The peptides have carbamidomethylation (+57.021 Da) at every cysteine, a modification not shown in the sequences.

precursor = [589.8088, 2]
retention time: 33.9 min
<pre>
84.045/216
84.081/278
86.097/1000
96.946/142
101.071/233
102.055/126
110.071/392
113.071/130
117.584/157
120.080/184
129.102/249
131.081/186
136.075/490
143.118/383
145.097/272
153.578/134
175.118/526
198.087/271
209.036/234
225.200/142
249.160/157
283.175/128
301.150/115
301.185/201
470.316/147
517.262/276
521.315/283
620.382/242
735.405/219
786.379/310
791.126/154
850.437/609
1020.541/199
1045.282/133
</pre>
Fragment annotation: Imm-K-NH3 (84.08), Imm-L/I (86.10), Imm-F (120.08), a2+ (131.08), y1+ (175.12), b3-H2O+ (198.09), y4+ (521.32), y5+ (620.38), y6+ (735.41), y7+ (850.44), y9+ (1020.54)
Ranking:
- GTGIDDVAFKR	0.99
Formula: C51H83N15O17; Theoretical neutral mass: 1177.6091 Da; Precursor error: -5.2 ppm; Share of listed intensity explained: 45%; Cleavages seen: 6 of 10; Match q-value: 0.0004; Taxon: Nitrospira moscoviensis; Observed mass: 1177.603 Da; Stretches of unproven order: G1-T2, G3-I4, A8-K10

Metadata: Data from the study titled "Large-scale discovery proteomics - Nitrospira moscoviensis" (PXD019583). Source species: Nitrospira moscoviensis. Recorded for this sample: run type: fraction series; strain: M-1; genome: NZ_CP011801.1; material: cells; medium: NOB mineral salts medium with nitrite; setting: membrane bioreactor, steady state; extract: soluble protein fraction, high pH reversed-phase fractionated; fraction: high pH fraction 8. Peptides were produced with trypsin as the protease. Which instrument? Q Exactive.